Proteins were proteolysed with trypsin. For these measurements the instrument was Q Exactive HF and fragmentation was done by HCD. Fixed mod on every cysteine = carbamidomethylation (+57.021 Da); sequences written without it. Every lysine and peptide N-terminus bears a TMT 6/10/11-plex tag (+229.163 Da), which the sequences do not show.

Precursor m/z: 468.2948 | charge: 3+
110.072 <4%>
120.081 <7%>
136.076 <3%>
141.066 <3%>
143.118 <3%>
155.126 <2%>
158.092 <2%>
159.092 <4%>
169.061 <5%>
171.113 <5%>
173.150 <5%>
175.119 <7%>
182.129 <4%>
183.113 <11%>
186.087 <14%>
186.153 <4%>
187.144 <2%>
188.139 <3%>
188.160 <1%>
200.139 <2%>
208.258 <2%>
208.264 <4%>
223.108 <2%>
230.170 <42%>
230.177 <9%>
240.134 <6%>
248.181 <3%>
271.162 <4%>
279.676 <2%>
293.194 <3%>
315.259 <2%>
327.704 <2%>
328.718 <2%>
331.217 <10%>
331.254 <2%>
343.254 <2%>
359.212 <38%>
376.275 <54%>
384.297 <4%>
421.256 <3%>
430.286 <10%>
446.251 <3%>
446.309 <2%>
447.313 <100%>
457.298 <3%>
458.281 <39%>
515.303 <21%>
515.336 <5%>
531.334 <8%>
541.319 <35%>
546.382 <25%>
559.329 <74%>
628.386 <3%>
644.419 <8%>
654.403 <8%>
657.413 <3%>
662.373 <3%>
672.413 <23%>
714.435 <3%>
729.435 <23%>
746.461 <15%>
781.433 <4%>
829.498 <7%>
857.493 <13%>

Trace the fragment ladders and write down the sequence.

The precursor at m/z 468.2948 with charge 3+ has a neutral mass of 1401.863 Da.

y series, read from the C-terminus, beginning at water plus a proton (19.018):
y1 376.275: +357.257 = K(+229.16)
y2 447.313: +71.038 = A
y3 546.382: +99.069 = V
From the last y ion to the intact peptide (MH+): 856.49 = a stretch of undetermined residues

b ladder (N-terminus first), start = proton (1.007):
b1 359.212: +358.205 = E with the terminal +229.16
b2 458.281: +99.069 = V
b3 559.329: +101.048 = T
b4 672.413: +113.084 = L/I
b5 729.435: +57.022 = G
b6 857.493: +128.058 = Q
End of the b ladder to MH+ - H2O: 527.37 = a stretch of undetermined residues

Assigned peptide EVTLGQVAK, theoretical mass 1401.860 Da. Note that the steps do not separate L from I.

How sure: near certain
Identified fragments:
447.31  y2
559.33  b3
376.28  y1
230.17  cleaved tag
458.28  b2
359.21  b1
541.32  b3-H2O
546.38  y3
672.41  b4
729.44  b5
186.09  int GQ
857.49  b6
430.29  a2
331.22  a1
644.42  a4
531.33  a3
654.40  b4-H2O
829.50  a6
171.11  int LG
143.12  int LG-CO
657.41  y4-NH3
714.44  y5-NH3
158.09  int GQ-CO